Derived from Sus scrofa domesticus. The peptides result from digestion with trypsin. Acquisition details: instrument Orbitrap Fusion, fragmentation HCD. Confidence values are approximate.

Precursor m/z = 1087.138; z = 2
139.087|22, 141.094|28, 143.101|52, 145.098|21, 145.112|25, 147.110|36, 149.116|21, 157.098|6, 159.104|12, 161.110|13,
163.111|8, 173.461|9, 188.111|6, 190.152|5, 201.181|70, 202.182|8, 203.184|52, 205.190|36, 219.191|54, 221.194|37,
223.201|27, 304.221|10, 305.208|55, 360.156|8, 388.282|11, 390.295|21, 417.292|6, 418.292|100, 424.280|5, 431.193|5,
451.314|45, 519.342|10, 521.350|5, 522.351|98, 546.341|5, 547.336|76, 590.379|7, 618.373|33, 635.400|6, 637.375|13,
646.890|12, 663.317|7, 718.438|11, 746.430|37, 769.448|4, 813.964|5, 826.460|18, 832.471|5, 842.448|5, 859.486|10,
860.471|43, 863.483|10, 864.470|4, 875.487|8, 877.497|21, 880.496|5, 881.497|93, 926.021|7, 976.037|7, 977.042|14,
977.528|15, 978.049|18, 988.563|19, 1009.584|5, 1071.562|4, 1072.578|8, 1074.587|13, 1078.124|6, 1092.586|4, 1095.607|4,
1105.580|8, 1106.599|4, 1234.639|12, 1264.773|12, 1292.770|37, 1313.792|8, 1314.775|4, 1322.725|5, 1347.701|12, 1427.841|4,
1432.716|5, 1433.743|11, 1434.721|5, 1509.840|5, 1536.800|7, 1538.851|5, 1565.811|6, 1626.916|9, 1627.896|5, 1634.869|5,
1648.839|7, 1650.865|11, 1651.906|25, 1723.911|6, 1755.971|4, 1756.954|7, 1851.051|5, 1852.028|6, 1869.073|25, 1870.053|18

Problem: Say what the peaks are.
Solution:
- y_1, 451.314
- y_2, 522.351
- y_3, 637.375
- y_5, 881.497
- y_6, 1313.792
- y_7, 1427.841
- y_9, 1626.916
- y_9²⁺, 813.964
- y_10, 1755.971
- b_1, 418.292
- b_2, 547.336
- b_3, 618.373
- b_4, 746.430
- b_5, 860.471
- b_6, 1292.770
- b_6²⁺, 646.890
- b_9, 1651.906
- b_9²⁺, 826.460
- y_5-H2O, 863.483
- y_5-NH3, 864.470
- y_8-NH3, 1538.851
- y_8-H2O²⁺, 769.448
- a_1, 390.295
- a_2, 519.342
- a_3, 590.379
- a_4, 718.438
- a_5, 832.471
- a_6, 1264.773
- precursor-H2O²⁺, 1078.124
- cleaved tag, 305.208

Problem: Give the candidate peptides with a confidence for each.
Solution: (+304.21)-IEAQNK(+304.21)PFDAK(+304.21) (99%)

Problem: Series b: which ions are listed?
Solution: b1, b2, b3, b4, b5, b6 and b9.